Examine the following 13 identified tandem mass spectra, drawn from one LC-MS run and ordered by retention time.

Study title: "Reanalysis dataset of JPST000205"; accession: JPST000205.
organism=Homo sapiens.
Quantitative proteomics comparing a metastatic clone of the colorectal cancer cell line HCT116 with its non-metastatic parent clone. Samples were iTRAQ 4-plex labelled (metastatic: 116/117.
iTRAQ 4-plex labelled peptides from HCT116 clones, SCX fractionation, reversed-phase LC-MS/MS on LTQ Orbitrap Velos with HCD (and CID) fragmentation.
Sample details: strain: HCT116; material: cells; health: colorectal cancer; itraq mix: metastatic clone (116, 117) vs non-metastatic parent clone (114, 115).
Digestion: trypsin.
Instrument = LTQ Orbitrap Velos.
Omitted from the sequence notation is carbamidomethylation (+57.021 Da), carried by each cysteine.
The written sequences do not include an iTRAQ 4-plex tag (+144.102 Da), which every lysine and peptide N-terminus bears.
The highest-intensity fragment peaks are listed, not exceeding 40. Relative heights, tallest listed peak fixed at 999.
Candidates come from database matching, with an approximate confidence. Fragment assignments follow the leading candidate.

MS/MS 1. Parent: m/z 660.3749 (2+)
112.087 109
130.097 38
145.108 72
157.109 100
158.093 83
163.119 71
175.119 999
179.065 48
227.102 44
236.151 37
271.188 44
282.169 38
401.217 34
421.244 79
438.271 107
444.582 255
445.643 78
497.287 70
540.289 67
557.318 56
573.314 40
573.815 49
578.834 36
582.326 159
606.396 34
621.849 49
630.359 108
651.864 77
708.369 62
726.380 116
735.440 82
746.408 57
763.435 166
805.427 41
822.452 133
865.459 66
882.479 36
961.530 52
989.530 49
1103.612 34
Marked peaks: 112.087 R-NH3 immonium, 145.108 tag ion, 157.109 y1-H2O, 158.093 y1-NH3, 175.119 y1, 227.102 EP internal, 282.169 b1, 421.244 b2-NH3, 438.271 b2, 540.289 y4-NH3, 557.318 y4, 573.314 b8++, 573.815 b8++ isotope, 651.864 p-NH3++, 708.369 PVEPER internal, 735.440 a5, 746.408 b5-NH3, 763.435 b5, 865.459 y7-NH3, 882.479 y7, 961.530 a7, 989.530 b7
Possible identities:
- HRPVEPERR	very high
Modifications: only the fixed ones | Molecular formula: C53[13C]3H94N21[15N]O15 | Bonds covered: 5 of 8 | Protein: Large ribosomal subunit protein bL19m (MRPL19, P49406) | Location: 66-74 | Measured neutral mass: 1318.735 Da | Residues whose order the peaks leave open: P3-E5, P6-E7

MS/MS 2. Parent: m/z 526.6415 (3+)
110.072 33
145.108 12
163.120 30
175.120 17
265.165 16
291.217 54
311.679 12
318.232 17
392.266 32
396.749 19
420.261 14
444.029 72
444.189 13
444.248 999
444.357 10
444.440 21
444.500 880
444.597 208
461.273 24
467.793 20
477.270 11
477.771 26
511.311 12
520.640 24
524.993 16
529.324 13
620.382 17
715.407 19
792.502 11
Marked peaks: 110.072 H immonium, 265.165 y3++, 291.217 y1, 392.266 y2, 396.749 b4++, 461.273 b5++, 511.311 y3-H2O, 520.640 p-H2O+++, 529.324 y3
Possible identities:
- KFVEEQHTK	high
Modifications: only the fixed ones | Molecular formula: C63[13C]9H116N17[15N]3O19 | Bonds covered: 5 of 8 | Protein: Synapse-associated protein 1 (SYAP1, Q96A49) | Location: 110-118 | Measured neutral mass: 1576.903 Da | Residues whose order the peaks leave open: K1-E4

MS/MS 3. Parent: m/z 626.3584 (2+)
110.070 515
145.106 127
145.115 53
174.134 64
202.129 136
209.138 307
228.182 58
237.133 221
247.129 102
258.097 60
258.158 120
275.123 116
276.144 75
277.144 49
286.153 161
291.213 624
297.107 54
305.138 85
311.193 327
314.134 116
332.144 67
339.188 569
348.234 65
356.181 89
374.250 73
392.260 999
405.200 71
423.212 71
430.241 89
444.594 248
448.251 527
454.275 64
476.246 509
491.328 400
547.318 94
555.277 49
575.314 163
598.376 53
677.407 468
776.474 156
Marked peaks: 110.070 H immonium, 174.134 a1, 202.129 b1, 209.138 HV-CO internal, 237.133 HV internal, 247.129 HH-CO internal, 258.158 VW-CO internal, 275.123 HH internal, 286.153 VW internal, 291.213 y1, 311.193 a2, 339.188 b2, 374.250 y2-H2O, 392.260 y2, 423.212 HVW internal, 448.251 a3, 476.246 b3, 491.328 y3, 547.318 a4, 575.314 b4, 677.407 y4, 776.474 y5
Possible identities:
- GHHVWVTK	very high
Modifications: only the fixed ones | Molecular formula: C53[13C]6H90N16[15N]2O12 | Bonds covered: 7 of 7 | Protein: Large ribosomal subunit protein mL46 (MRPL46, Q9H2W6) | Location: 250-257 | Measured neutral mass: 1250.702 Da | Residues whose order the peaks leave open: none

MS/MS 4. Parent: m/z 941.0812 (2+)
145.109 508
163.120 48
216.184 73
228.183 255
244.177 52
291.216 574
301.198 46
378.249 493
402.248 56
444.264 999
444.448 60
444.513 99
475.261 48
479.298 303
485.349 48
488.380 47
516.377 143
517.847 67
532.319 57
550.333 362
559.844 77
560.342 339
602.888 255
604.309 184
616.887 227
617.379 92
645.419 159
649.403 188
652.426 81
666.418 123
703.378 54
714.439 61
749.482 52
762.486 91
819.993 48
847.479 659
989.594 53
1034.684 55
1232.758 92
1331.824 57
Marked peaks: 145.109 tag ion, 216.184 a1, 244.177 b1, 291.216 y1, 378.249 y2, 402.248 KE internal, 479.298 y3, 488.380 a2, 516.377 b2, 517.847 y7++, 532.319 y4-H2O, 550.333 y4, 560.342 b6++, 604.309 KESD internal, 616.887 b7++, 645.419 b3, 649.403 y5, 666.418 b8++, 714.439 b4-H2O, 762.486 y6, 847.479 b5, 1034.684 y7, 1232.758 b7, 1331.824 b8
Possible identities:
- VKESDKLVATSK	very high
Modifications: only the fixed ones | Molecular formula: C72[13C]12H149N19[15N]4O24 | Bonds covered: 10 of 11 | Protein: Sorting nexin-9 (SNX9, Q9Y5X1) | Location: 517-528 | Measured neutral mass: 1880.148 Da | Residues whose order the peaks leave open: S4-D5

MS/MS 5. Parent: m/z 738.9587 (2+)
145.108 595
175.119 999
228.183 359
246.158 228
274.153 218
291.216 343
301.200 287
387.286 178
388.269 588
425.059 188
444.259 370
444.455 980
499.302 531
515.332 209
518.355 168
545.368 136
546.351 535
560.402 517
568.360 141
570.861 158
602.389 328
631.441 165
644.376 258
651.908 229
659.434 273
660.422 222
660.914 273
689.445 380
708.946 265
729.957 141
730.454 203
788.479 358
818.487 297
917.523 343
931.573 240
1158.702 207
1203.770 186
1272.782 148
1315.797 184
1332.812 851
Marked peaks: 145.108 tag ion, 175.119 y1, 246.158 a1, 274.153 b1, 515.332 KLE internal, 518.355 a2, 546.351 b2, 560.402 y3, 602.389 y7++, 631.441 a3, 644.376 KLEE internal, 651.908 b7++, 659.434 b3, 689.445 y4, 729.957 p-H2O++, 730.454 p-NH3++, 788.479 b4, 818.487 y5, 917.523 b5, 931.573 y6, 1203.770 y7
Possible identities:
- EKLEELKR	very high
Modifications: only the fixed ones | Molecular formula: C57[13C]9H117N16[15N]3O18 | Bonds covered: 6 of 7 | Protein: Putative RNA-binding protein Luc7-like 2 (LUC7L2, Q9Y383) | Location: 223-230 | Measured neutral mass: 1475.903 Da | Residues whose order the peaks leave open: L6-K7

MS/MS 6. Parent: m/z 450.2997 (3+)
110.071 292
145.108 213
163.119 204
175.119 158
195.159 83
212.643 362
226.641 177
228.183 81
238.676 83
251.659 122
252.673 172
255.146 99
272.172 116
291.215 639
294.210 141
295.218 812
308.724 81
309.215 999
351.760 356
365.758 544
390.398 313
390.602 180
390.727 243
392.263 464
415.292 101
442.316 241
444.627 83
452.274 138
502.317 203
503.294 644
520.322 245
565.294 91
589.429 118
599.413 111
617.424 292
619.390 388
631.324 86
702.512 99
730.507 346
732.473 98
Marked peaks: 145.108 tag ion, 251.659 y3-H2O++, 252.673 b2++, 291.215 y1, 309.215 b3++, 365.758 b4++, 392.263 y2, 415.292 b5++, 444.627 p-NH3+++, 503.294 y3-NH3, 520.322 y3, 589.429 a3, 599.413 b3-H2O, 617.424 b3, 619.390 y4, 702.512 a4, 730.507 b4, 732.473 y5
Possible identities:
- KSLLVQTK	very high
Modifications: only the fixed ones | Molecular formula: C53[13C]9H113N14[15N]3O15 | Bonds covered: 6 of 7 | Protein: Large ribosomal subunit protein uL3 (RPL3, P39023) | Location: 349-356 | Measured neutral mass: 1347.877 Da | Residues whose order the peaks leave open: K1-S2

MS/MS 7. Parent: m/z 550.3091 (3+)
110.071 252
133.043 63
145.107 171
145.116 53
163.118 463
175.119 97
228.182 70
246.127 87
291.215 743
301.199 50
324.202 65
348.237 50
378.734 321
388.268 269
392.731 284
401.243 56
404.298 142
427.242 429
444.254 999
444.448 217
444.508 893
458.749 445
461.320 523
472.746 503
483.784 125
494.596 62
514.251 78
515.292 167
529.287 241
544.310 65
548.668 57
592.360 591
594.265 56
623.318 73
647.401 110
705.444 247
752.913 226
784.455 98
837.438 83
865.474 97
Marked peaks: 110.071 H immonium, 133.043 C(cam) immonium, 291.215 y1, 324.202 b3++, 392.731 b4++, 404.298 y2, 461.320 y3, 472.746 b5++, 529.287 b6++, 544.310 p-H2O+++, 592.360 y4, 623.318 b8++, 647.401 b3, 705.444 y5, 784.455 b4, 865.474 y6
Possible identities:
- TKEHCLMGIK	very high
Modifications: only the fixed ones | Molecular formula: C63[13C]9H125N18[15N]3O18S2 | Bonds covered: 7 of 9 | Protein: N(6)-adenosine-methyltransferase non-catalytic subunit METTL14 (METTL14, Q9HCE5) | Location: 284-293 | Measured neutral mass: 1647.905 Da | Residues whose order the peaks leave open: T1-E3

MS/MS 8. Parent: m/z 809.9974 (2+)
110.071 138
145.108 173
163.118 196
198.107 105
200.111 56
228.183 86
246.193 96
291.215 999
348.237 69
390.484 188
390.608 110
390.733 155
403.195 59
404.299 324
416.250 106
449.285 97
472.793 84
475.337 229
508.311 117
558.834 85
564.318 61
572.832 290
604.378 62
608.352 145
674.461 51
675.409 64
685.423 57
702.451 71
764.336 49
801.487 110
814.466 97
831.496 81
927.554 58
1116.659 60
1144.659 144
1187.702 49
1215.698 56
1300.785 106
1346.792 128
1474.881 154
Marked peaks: 291.215 y1, 404.299 y2, 472.793 b5++, 475.337 y3, 508.311 b6++, 564.318 b7-NH3++, 572.832 b7++, 604.378 y4, 608.352 b8++, 674.461 a3, 685.423 b3-NH3, 702.451 b3, 801.487 p-NH3++, 814.466 b4-NH3, 831.496 b4, 927.554 b5-NH3, 1116.659 a7, 1144.659 b7, 1187.702 a8, 1215.698 b8
Possible identities:
- RKEELAEALK	very high
Modifications: only the fixed ones | Molecular formula: C63[13C]9H127N18[15N]3O20 | Bonds covered: 7 of 9 | Protein: DNA replication licensing factor MCM4 (MCM4, P33991) | Location: 797-806 | Measured neutral mass: 1617.980 Da | Residues whose order the peaks leave open: R1-E3

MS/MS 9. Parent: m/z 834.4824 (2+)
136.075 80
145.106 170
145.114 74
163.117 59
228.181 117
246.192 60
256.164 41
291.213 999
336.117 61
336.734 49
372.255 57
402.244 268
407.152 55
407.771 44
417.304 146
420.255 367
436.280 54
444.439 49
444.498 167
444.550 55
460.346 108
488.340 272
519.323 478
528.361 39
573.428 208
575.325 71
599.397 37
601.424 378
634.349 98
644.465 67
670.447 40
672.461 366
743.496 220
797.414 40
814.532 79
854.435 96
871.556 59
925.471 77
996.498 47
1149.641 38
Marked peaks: 136.075 Y immonium, 256.164 ALA internal, 291.213 y1, 336.117 GYD internal, 402.244 y2-H2O, 407.152 AGYD internal, 407.771 b6++, 417.304 b1, 420.255 y2, 436.280 b7++, 460.346 a2, 488.340 b2, 519.323 y3, 573.428 a3, 575.325 b9++, 601.424 b3, 634.349 y4, 644.465 a4, 672.461 b4, 743.496 b5, 797.414 y5, 814.532 b6, 854.435 y6, 871.556 b7, 925.471 y7, 996.498 y8, 1149.641 b9
Possible identities:
- KALAAAGYDVEK	very high
Modifications: only the fixed ones | Molecular formula: C67[13C]9H126N17[15N]3O21 | Bonds covered: 11 of 11 | Measured neutral mass: 1666.950 Da | Residues whose order the peaks leave open: none

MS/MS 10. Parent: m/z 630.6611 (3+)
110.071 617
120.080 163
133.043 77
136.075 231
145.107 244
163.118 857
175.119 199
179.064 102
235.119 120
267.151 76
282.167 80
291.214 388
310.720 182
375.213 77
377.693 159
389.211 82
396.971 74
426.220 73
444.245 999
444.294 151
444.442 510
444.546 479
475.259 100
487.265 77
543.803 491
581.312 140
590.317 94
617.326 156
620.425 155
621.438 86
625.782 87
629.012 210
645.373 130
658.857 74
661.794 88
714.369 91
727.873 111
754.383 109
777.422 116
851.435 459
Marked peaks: 110.071 H immonium, 120.080 F immonium, 136.075 Y immonium, 175.119 y1, 267.151 b4++, 282.167 b1, 377.693 y6++, 389.211 b6++, 426.220 y7++, 617.326 y5, 727.873 y12++, 754.383 y6, 777.422 b6, 851.435 y7
Possible identities:
- HPGPPFYVPHAEIER	very high
Modifications: only the fixed ones | Molecular formula: C86[13C]3H128N23[15N]O22 | Bonds covered: 8 of 14 | Protein: Thiopurine S-methyltransferase (TPMT, P51580) | Location: 192-206 | Measured neutral mass: 1888.961 Da | Residues whose order the peaks leave open: P2-G3, P5-F6, Y7-V8, A11-E14

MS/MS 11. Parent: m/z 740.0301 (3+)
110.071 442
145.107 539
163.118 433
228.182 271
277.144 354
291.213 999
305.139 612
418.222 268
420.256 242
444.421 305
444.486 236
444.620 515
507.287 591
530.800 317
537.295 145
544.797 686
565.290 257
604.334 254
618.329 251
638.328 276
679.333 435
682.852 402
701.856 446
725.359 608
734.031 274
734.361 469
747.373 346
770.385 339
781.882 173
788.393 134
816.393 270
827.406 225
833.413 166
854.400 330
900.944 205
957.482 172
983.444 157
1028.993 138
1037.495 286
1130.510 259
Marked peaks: 110.071 H immonium, 145.107 tag ion, 277.144 a1, 291.213 y1, 305.139 b1, 418.222 b2, 420.256 y2, 507.287 y3, 537.295 a3, 544.797 b6++, 565.290 b3, 618.329 b7++, 638.328 y4, 679.333 b4, 682.852 b8++, 701.856 y9++, 725.359 y5, 734.031 p-H2O+++, 734.361 p-NH3+++, 747.373 b9++, 770.385 y10++, 781.882 b10-H2O++, 788.393 a5, 816.393 b5, 827.406 y11++, 854.400 y6, 900.944 y12++, 957.482 y13++, 983.444 y7, 1130.510 y8
Possible identities:
- CLFNHKFEESMSEK	high
Modifications: only the fixed ones | Molecular formula: C89[13C]9H152N23[15N]3O28S2 | Bonds covered: 13 of 13 | Protein: Golgi apparatus protein 1 (GLG1, Q92896) | Location: 337-350 | Measured neutral mass: 2217.068 Da | Residues whose order the peaks leave open: none

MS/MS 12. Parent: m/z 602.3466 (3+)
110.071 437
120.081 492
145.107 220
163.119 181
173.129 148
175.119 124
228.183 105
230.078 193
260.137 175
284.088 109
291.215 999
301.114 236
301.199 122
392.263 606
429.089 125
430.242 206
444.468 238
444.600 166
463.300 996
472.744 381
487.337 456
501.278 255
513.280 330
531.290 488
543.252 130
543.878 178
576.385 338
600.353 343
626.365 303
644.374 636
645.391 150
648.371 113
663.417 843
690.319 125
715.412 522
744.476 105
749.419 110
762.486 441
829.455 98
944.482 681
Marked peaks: 230.078 ND internal, 291.215 y1, 301.114 AND internal, 301.199 b2, 392.263 y2, 430.242 b3, 463.300 y3, 513.280 b4-H2O, 531.290 b4, 576.385 y4, 626.365 b5-H2O, 644.374 b5, 663.417 y5, 715.412 b6, 744.476 y6-H2O, 762.486 y6, 829.455 b7, 944.482 b8
Possible identities:
- GVETIANDVVSLATK	very high
Modifications: only the fixed ones | Molecular formula: C73[13C]6H137N19[15N]2O26 | Bonds covered: 13 of 14 | Protein: Dihydrolipoyllysine-residue acetyltransferase component of pyruvate dehydrogenase complex, mitochondrial (DLAT, P10515) | Location: 533-547 | Measured neutral mass: 1804.018 Da | Residues whose order the peaks leave open: G1-V2

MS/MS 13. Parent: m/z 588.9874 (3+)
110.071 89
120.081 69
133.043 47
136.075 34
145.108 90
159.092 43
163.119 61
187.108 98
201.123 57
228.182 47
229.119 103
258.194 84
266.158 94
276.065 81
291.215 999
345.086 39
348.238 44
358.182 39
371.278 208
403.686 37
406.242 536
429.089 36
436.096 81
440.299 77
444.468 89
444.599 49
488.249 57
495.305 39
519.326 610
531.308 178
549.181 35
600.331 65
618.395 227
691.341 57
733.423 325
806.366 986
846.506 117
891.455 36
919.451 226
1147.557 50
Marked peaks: 133.043 C(cam) immonium, 145.108 tag ion, 201.123 DI-CO internal, 229.119 DI internal, 258.194 b1, 276.065 CD internal, 291.215 y1, 371.278 b2, 406.242 y2, 436.096 CCD internal, 519.326 y3, 531.308 b3, 549.181 ICCD internal, 618.395 y4, 691.341 b4, 733.423 y5, 806.366 b5, 846.506 y6, 891.455 a6, 919.451 b6, 1147.557 b8
Possible identities:
- LICCDILDVLDK	very high
Modifications: only the fixed ones | Molecular formula: C71[13C]6H133N17[15N]2O23S2 | Bonds covered: 11 of 11 | Protein: 14-3-3 protein epsilon (YWHAE, P62258) | Location: 95-106 | Measured neutral mass: 1763.940 Da | Residues whose order the peaks leave open: none